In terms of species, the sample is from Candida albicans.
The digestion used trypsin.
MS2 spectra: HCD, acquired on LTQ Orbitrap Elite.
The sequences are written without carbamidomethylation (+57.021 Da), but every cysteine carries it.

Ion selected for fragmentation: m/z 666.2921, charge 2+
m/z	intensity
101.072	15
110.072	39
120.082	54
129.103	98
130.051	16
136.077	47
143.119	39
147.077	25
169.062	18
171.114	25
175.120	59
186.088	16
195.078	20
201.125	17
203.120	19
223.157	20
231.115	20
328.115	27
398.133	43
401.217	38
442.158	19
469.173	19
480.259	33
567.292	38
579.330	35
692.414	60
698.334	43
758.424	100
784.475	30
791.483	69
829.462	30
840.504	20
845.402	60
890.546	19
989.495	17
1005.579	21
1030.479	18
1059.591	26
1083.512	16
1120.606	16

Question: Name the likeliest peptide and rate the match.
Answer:
#1 EGDGGAFMSSAFR: very strong

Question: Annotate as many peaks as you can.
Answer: 120.082 = immonium F, 169.062 = b_2-18, 175.120 = y_1, 186.088 = int GGA, 398.133 = b_5-18, 469.173 = b_6-18, 480.259 = y_4, 567.292 = y_5, 698.334 = y_6, 845.402 = y_7, 1030.479 = y_10
Looks chimeric with: NPDDVVIVAAYR, 2+, precursor 666.35. Ions: 442.158 = b_4, 579.330 = y_5, 692.414 = y_6, 791.483 = y_7, 890.546 = y_8, 1005.579 = y_9, 1120.606 = y_10